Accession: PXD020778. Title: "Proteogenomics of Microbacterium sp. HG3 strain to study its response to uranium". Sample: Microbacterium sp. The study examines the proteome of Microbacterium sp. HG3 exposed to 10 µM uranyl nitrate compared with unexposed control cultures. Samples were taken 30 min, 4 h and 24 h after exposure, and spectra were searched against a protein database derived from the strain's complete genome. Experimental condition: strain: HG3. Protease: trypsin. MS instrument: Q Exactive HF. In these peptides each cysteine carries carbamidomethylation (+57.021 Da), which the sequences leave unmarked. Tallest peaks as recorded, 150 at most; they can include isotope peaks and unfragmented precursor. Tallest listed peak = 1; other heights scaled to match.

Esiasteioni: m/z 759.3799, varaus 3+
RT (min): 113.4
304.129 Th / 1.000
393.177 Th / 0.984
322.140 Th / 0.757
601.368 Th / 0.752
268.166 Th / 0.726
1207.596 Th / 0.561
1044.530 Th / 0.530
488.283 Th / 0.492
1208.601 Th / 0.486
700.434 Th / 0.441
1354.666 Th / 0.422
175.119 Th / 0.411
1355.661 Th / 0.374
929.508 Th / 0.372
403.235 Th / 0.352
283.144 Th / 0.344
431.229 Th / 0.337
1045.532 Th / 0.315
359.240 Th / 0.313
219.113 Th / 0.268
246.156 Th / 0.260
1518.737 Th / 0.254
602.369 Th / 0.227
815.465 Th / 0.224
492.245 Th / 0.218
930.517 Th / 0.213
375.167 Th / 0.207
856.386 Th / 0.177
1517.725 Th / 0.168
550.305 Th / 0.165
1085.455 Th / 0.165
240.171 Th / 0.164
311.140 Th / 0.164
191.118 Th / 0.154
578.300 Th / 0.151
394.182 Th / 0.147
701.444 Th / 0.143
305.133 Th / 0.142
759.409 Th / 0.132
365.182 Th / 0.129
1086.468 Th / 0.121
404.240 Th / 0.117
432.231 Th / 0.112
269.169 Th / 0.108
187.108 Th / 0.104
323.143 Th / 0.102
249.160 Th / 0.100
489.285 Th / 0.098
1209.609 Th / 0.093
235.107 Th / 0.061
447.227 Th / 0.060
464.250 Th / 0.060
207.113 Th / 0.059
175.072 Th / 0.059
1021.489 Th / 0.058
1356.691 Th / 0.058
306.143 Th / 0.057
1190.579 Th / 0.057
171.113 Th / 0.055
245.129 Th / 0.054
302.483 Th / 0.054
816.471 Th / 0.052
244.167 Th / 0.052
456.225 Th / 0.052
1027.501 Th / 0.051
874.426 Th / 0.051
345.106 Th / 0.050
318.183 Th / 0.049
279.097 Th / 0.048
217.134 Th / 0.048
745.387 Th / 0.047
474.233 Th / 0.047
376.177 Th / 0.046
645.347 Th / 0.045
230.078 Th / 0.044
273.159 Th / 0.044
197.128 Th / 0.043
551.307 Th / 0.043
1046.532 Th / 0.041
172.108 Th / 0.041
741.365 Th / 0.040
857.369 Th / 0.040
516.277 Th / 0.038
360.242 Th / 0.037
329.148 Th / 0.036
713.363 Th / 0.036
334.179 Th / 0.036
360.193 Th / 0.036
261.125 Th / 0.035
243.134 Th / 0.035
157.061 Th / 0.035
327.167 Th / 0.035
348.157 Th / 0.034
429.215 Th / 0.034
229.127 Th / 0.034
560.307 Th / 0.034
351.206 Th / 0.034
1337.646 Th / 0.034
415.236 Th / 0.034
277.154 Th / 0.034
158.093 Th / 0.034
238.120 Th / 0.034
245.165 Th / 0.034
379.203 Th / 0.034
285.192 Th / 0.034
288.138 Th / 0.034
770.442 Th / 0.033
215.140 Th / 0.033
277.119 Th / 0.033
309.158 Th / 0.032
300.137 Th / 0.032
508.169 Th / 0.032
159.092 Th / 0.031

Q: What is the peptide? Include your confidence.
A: SSFAVPGLYFYDNDVIEIAR (99%)

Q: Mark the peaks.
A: y1 175.12; y2 246.16; y3 359.24; y4 488.28; y5 601.37; y6 700.43; y7 815.47; y8 929.51; y9 1044.53; y10 1207.60; y11 1354.67; y12 1517.73; b2 175.07; b3 322.14; b4 393.18; b5 492.25; y1-NH3 158.09; y2-NH3 229.13; y9-NH3 1027.50; y11-NH3 1337.65; b2-H2O 157.06; b3-H2O 304.13; b4-H2O 375.17; b5-H2O 474.23; a4 365.18; a5 464.25; internal-AV 171.11; internal-FA-CO 191.12; internal-VP 197.13; internal-SF-CO 207.11; internal-IE-CO 215.14; internal-FA 219.11; internal-DN 230.08; internal-SF 235.11; internal-IE 243.13; internal-LY-CO 249.16; internal-AVP 268.17; internal-LY 277.15; internal-YD 279.10; internal-YF-CO 283.14; internal-SFA 306.14; internal-YF 311.14; internal-FAV 318.18; internal-NDV 329.15; internal-GLY 334.18; internal-DND 345.11; internal-FAVP 415.24; internal-PGLY 431.23; internal-YDND 508.17; internal-PGLYF 578.30; internal-PGLYFY 741.37; internal-AVP iso1 269.17; b3-H2O iso1 305.13; b3 iso1 323.14; y3 iso1 360.24; b4 iso1 394.18; internal-PGLY iso1 432.23; y4 iso1 489.29; y5 iso1 602.37; y6 iso1 701.44; y7 iso1 816.47; y8 iso1 930.52; y9 iso1 1045.53; y9 iso2 1046.53; y10 iso1 1208.60; y10 iso2 1209.61; y11 iso1 1355.66; y12 iso1 1518.74

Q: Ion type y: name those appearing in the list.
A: y1, y2, y3, y4, y5, y6, y7, y8, y9, y10, y11 and y12.

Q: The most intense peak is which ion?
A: m/z 304.129 corresponds to b3-H2O, i.e. the first 3 residues (SSF), charge 1+ after loss of water.